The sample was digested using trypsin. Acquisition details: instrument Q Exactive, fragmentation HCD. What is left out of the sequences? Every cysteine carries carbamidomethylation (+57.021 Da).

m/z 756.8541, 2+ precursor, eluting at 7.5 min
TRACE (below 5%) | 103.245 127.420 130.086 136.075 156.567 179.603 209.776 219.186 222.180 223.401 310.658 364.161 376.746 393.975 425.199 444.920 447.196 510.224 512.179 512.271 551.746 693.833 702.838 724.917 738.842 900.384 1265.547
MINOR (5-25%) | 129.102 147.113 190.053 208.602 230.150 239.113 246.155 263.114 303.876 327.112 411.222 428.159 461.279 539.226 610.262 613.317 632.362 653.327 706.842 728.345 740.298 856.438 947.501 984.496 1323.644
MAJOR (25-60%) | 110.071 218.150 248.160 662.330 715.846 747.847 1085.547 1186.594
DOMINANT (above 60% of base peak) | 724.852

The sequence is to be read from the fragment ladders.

The precursor at m/z 756.8541 with charge 2+ has a neutral mass of 1511.694 Da.

y series (read from the C-terminus; start 19.018, water plus a proton):
y1 147.113: +128.095 = K
y2 248.160: +101.047 = T
y3 411.222: +163.062 = Y
y4 512.271: +101.049 = T
y5 613.317: +101.046 = T
y6 728.345: +115.028 = D
y7 856.438: +128.093 = K
y8 984.496: +128.058 = Q
y9 1085.547: +101.051 = T
y10 1186.594: +101.047 = T
y11 1323.644: +137.050 = H
Delta (MH+ - last y): 189.06 = M(+15.99) with the terminal +42.01

Series: b; read from: N-terminus; start: a proton (1.007):
b1 190.053: +189.046 = M(+15.99) with the terminal +42.01
b2 327.112: +137.059 = H
b3 428.159: +101.047 = T
b? 900.384: +472.225 = residues left unassigned
b? 1265.547: +365.163 = residues left unassigned
End of the b ladder to MH+ - H2O: 229.14 = a gap that may be K + T (this step gives no order)

The match is the peptide (+42.01)-M(+15.99)HTTQKDTTYTK. Its calculated mass is 1511.693 Da.

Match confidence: 99%
Fragment ions:
110.071	imm H
129.102	y1-H2O
130.086	y1-NH3
136.075	imm Y
147.113	y1
190.053	b1
230.150	y2-H2O
239.113	int HT
248.160	y2
263.114	b2-CH4SO
327.112	b2
364.161	b3-CH4SO
411.222	y3
428.159	b3
512.271	y4
551.746	b9^2+
613.317	y5
653.327	y11-H2O^2+
662.330	y11^2+
724.852	p-CH4SO^2+
728.345	y6
747.847	p-H2O^2+
856.438	y7
900.384	b7
984.496	y8
1085.547	y9
1186.594	y10
1265.547	b10
1323.644	y11